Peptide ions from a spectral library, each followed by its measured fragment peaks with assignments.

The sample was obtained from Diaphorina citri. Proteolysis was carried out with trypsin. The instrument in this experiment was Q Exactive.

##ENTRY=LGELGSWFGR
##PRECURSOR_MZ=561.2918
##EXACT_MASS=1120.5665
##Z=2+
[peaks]
84.045 <10%> immonium E-H2O
84.081 <8%>
86.097 <100%> immonium L/I
87.056 <2%>
102.055 <24%> immonium E
110.071 <18%>
116.071 <2%>
120.081 <14%> immonium F
129.102 <11%>
130.065 <3%>
136.076 <13%>
143.118 <8%> a2
147.113 <2%>
158.093 <3%> y1-NH3
159.076 <3%> internal-GE-CO
159.092 <10%> immonium W
171.112 <30%> b2
175.119 <8%> y1
187.071 <8%> internal-GE
197.127 <5%>
199.180 <4%>
215.139 <6%> internal-EL-CO
232.140 <4%> y2
243.134 <4%> internal-EL
272.160 <4%> a3
288.202 <3%>
300.155 <31%> b3
313.130 <2%>
337.189 <2%>
362.182 <3%> y3-NH3
379.208 <8%> y3
565.287 <6%> y4
644.388 <3%>
652.322 <8%> y5
709.342 <32%> y6
822.424 <11%> y7
823.428 <11%>
951.460 <3%> y8
1008.490 <6%> y9
1009.485 <9%>
END
Confidence: near certain, 99%

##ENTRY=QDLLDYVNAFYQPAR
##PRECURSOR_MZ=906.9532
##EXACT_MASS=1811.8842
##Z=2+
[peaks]
129.102 <7%>
136.075 <14%> immonium Y
169.097 <5%> internal-PA
175.119 <19%> y1
201.124 <4%> internal-DL-CO
229.118 <4%> internal-DL
235.144 <6%>
279.096 <6%> internal-DY
312.155 <8%>
326.182 <9%> y3-NH3
333.153 <6%> internal-NAF
340.150 <23%> b3-NH3
342.201 <17%> internal-DLL
343.208 <68%> y3
343.248 <6%>
407.230 <6%>
425.240 <27%>
445.246 <4%>
453.234 <54%> b4-NH3
471.266 <24%> y4
522.256 <8%>
550.255 <6%>
563.240 <4%>
568.260 <85%> b5-NH3
634.327 <29%> y5
731.320 <22%> b6-NH3
781.402 <42%> y6
784.393 <5%>
812.379 <4%>
830.398 <7%> b7-NH3
852.436 <33%> y7
949.452 <7%> y8-NH3
966.479 <100%> y8
1015.471 <29%> b9-NH3
1048.529 <4%> y9-NH3
1065.549 <48%> y9
1162.732 <4%>
1211.571 <6%>
1228.609 <26%> y10
1343.633 <24%> y11
END
Confidence: near certain, 99%

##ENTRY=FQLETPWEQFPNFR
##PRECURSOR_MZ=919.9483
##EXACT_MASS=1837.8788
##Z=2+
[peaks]
129.102 <8%>
130.086 <6%>
136.076 <11%>
165.102 <21%>
173.129 <6%>
175.119 <10%> y1
186.076 <10%>
197.129 <7%>
199.108 <6%> internal-TP
216.098 <6%>
243.133 <10%> internal-LE
259.109 <14%> b2-NH3
276.106 <5%>
276.134 <62%> b2
326.171 <8%> internal-LET-H2O
344.183 <7%> internal-LET
389.219 <11%> b3
533.281 <30%> y4
541.239 <6%> internal-PWEQ
610.799 <9%> y9++
619.306 <7%> b5
661.323 <6%> y10++
680.349 <11%> y5
808.401 <14%> y6
890.452 <5%>
937.454 <12%> y7
938.445 <6%>
1123.534 <11%> y8
1173.531 <6%>
1203.554 <6%> y9-NH3
1220.584 <100%> y9
1277.599 <7%>
1285.663 <8%>
1321.634 <28%> y10
1398.748 <6%>
1432.679 <8%> y11-H2O
1450.665 <22%> y11
1451.686 <9%>
1563.751 <26%> y12
1739.544 <5%>
END
Confidence: near certain, 99%

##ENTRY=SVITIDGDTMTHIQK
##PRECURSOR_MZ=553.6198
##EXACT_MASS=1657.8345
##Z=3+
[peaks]
120.081 <12%>
129.102 <21%> y1-H2O
136.076 <15%>
142.122 <7%>
147.113 <13%> y1
159.113 <100%> a2
173.129 <8%>
187.108 <33%> b2
187.144 <77%> internal-IT-CO
197.129 <13%> internal-IT-H2O
201.123 <8%> internal-ID-CO
207.113 <10%>
215.139 <31%> internal-IT
229.118 <7%> internal-ID
235.107 <7%>
258.145 <6%> y2-NH3
275.171 <9%> y2
288.084 <6%> internal-DGD
300.194 <6%> b3
330.165 <5%> internal-TID
341.146 <7%>
388.252 <6%> y3
424.139 <7%>
424.197 <7%>
476.453 <6%>
525.315 <11%> y4
530.576 <6%>
586.319 <18%>
626.361 <10%> y5
672.400 <18%>
801.461 <6%>
858.452 <11%> y7
871.359 <8%>
872.827 <6%>
873.370 <6%>
873.534 <7%>
1030.497 <15%> y9
1128.508 <6%> y10-NH3
1145.523 <24%> y10
1259.674 <6%>
END
Confidence: near certain, 99%

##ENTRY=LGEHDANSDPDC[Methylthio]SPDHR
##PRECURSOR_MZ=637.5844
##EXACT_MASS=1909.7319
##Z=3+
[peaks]
136.075 <5%>
144.253 <5%>
145.666 <5%>
147.113 <7%>
147.309 <4%>
170.148 <5%>
175.118 <21%> y1
184.697 <5%>
185.092 <7%> internal-SP
186.342 <6%>
204.335 <6%>
213.087 <38%> internal-DP
246.156 <8%>
262.632 <11%> y4++
267.445 <6%>
306.148 <8%> y5++
312.177 <100%> y2
315.051 <7%>
328.114 <8%> internal-DPD
341.217 <20%>
457.814 <7%>
486.685 <20%> y8++
524.255 <35%> y4
611.288 <12%> y5
623.281 <10%> b6
629.813 <11%>
737.324 <11%> b7
760.289 <36%> y6
809.264 <9%>
875.313 <24%> y7
922.353 <11%> b9-NH3
939.381 <48%> b9
972.369 <27%> y8
1119.505 <10%>
END
Confidence: near certain, 99%